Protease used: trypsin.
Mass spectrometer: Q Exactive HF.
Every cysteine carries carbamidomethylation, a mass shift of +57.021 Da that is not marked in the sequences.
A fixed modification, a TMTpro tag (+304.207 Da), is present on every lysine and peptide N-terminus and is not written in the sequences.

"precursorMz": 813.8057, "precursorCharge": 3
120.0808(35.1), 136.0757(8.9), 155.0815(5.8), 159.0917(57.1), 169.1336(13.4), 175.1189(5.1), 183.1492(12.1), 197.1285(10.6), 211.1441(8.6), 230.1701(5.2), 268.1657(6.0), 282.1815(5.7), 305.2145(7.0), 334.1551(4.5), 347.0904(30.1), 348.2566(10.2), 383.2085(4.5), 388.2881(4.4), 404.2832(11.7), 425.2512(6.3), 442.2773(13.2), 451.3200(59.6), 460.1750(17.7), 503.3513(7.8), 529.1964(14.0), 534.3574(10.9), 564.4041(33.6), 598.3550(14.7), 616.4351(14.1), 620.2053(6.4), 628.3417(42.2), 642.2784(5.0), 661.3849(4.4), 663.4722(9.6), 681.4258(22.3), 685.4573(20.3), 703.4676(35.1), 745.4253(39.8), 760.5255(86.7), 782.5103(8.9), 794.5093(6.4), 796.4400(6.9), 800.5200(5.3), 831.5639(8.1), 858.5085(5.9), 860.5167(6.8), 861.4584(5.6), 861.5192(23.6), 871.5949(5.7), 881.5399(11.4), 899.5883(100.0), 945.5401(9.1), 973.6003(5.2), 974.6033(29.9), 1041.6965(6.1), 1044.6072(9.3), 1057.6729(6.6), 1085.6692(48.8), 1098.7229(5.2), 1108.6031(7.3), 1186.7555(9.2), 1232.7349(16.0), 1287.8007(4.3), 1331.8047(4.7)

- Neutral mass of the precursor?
  2438.395 Da, where the mass equals 3 times (m/z − 1.00728).

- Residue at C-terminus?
  It is lysine (K).

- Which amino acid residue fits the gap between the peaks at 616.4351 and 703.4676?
  The separation is 87.0325, consistent with serine (S) at residue mass 87.0320.

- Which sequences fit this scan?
  VVLSPVWFVYSLFM[Oxidation]K (99%)

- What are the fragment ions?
  451.3200 [y1]; 598.3550 [y2]; 745.4253 [y3]; 858.5085 [y4]; 945.5401 [y5]; 1108.6031 [y6]; 404.2832 [b1]; 503.3513 [b2]; 616.4351 [b3]; 703.4676 [b4]; 800.5200 [b5]; 899.5883 [b6]; 1085.6692 [b7]; 1232.7349 [b8]; 1331.8047 [b9]; 534.3574 [y2-64]; 681.4258 [y3-64]; 794.5093 [y4-64]; 881.5399 [y5-64]; 1044.6072 [y6-64]; 685.4573 [b4-18]; 782.5103 [b5-18]; 871.5949 [a6]; 1057.6729 [a7]; 169.1336 [internal PV-28]; 197.1285 [internal PV]; 334.1551 [internal WF]; 383.2085 [internal PVW]; 120.0808 [imm(F)]; 136.0757 [imm(Y)]; 159.0917 [imm(W)]; 305.2145 [tag ion]

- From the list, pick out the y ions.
  y1, y2, y3, y4, y5 and y6.

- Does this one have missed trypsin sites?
  No site was missed.

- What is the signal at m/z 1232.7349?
  What appears at m/z 1232.7349 is b8, namely the first 8 residues (VVLSPVWF), charge 1+.

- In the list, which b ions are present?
  b1, b2, b3, b4, b5, b6, b7, b8 and b9.